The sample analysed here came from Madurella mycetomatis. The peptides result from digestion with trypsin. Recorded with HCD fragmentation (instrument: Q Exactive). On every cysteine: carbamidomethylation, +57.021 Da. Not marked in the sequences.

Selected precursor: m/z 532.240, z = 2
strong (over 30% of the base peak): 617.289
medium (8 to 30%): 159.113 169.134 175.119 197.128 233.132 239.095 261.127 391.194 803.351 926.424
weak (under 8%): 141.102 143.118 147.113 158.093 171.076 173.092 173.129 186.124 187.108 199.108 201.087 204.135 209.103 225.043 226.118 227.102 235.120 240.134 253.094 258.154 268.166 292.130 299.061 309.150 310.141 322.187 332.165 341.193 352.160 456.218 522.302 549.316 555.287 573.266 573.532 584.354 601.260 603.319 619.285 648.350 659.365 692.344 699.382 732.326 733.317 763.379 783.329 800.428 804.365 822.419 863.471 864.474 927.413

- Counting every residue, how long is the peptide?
  Peptide length = 9 residues.

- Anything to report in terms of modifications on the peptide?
  Affirmative: oxidation on M1.

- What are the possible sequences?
  M[+15.9949]LADPETDR (99%)

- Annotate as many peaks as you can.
  158.093 is y1-NH3 | 175.119 is y1 | 197.128 is b2-CH4SO | 199.108 is int PE-CO | 227.102 is int PE | 233.132 is a2 | 261.127 is b2 | 268.166 is b3-CH4SO | 309.150 is y5 2+ | 332.165 is b3 | 391.194 is y3 | 617.289 is y5 | 803.351 is y7

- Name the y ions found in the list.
  y1, y3, y5 and y7.